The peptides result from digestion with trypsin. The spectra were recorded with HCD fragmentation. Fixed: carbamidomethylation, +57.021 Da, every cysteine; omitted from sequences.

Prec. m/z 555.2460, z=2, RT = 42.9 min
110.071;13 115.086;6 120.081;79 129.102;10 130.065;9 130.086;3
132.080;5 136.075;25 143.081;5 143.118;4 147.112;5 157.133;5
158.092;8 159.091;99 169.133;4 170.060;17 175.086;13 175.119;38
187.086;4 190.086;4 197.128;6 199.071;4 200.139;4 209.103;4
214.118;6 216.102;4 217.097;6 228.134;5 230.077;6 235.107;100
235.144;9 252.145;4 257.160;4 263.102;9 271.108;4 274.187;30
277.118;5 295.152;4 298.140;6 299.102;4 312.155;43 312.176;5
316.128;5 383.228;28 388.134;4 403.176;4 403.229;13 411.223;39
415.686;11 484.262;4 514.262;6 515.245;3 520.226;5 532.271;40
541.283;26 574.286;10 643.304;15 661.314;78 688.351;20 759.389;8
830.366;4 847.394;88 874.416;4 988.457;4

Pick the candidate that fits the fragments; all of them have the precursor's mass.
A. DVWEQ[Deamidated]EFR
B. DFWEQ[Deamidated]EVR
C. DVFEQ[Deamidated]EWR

Candidate B, DFWEQ[Deamidated]EVR.

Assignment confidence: 0.99
Peak labels: imm F 120.081 | y1-NH3 158.092 | imm W 159.091 | y1 175.119 | a2 235.107 | y2-NH3 257.160 | b2 263.102 | y2 274.187 | int WE 316.128 | int EQ[Deamidated]E 388.134 | y3 403.229 | y6-NH3++ 415.686 | y4-H2O 514.262 | y4-NH3 515.245 | y4 532.271 | y5-H2O 643.304 | y5 661.314 | y6-NH3 830.366 | y6 847.394